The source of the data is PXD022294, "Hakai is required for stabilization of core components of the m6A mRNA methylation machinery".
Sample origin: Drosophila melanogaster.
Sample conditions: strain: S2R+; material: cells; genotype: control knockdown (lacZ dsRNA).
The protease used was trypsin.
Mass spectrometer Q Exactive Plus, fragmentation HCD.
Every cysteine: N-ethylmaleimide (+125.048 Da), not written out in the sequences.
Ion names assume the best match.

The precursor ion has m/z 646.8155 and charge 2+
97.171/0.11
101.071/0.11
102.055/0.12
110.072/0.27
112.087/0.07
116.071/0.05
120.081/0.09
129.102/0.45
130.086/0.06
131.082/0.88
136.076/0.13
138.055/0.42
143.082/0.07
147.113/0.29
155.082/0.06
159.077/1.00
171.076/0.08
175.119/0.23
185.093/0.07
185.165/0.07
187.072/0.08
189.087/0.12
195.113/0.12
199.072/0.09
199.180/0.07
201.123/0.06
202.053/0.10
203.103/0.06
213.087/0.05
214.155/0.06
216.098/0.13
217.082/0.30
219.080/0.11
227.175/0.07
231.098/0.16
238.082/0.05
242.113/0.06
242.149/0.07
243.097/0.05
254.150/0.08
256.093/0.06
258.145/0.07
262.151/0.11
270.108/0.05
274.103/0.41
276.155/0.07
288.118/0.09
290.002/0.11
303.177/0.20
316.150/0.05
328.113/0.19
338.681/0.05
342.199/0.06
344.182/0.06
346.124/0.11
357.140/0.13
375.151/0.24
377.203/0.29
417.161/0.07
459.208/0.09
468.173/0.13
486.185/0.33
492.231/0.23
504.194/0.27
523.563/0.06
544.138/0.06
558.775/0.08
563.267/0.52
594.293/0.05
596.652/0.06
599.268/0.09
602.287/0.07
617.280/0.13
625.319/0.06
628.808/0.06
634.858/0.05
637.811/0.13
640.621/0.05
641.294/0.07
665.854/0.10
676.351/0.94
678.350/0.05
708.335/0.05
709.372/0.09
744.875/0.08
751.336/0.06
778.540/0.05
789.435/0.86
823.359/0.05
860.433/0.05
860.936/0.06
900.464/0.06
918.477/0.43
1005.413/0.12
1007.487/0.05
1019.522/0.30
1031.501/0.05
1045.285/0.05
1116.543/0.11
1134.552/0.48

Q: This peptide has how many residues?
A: Its length is 12 residues.

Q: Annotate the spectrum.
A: 147.113 -> y1, 276.155 -> y2, 377.203 -> y3, 492.231 -> y4, 563.267 -> y5, 676.351 -> y6, 338.681 -> y6++, 789.435 -> y7, 918.477 -> y8, 1019.522 -> y9, 1134.552 -> y10, 159.077 -> b2, 274.103 -> b3, 375.151 -> b4, 504.194 -> b5, 617.280 -> b6, 129.102 -> y1-H2O, 130.086 -> y1-NH3, 258.145 -> y2-H2O, 900.464 -> y8-H2O, 1116.543 -> y10-H2O, 558.775 -> y10-H2O++, 594.293 -> y11-H2O++, 256.093 -> b3-H2O, 357.140 -> b4-H2O, 486.185 -> b5-H2O, 599.268 -> b6-H2O, 131.082 -> a2, 637.811 -> prec-H2O++, 187.072 -> internal AD, 189.087 -> internal DT-CO, 199.072 -> internal DT-H2O, 199.180 -> internal II-CO, 203.103 -> internal TE-CO, 213.087 -> internal TE-H2O, 217.082 -> internal DT, 227.175 -> internal II, 231.098 -> internal TE, 270.108 -> internal ADT-H2O, 288.118 -> internal ADT, 328.113 -> internal DTE-H2O, 344.182 -> internal TEI, 346.124 -> internal DTE, 417.161 -> internal ADTE, 459.208 -> internal DTEI, 102.055 -> imm(E)

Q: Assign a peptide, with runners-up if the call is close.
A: SADTEIIADTEK
Estimated confidence: firm

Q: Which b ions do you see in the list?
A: b2, b3, b4, b5 and b6.

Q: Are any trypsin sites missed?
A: Zero missed sites.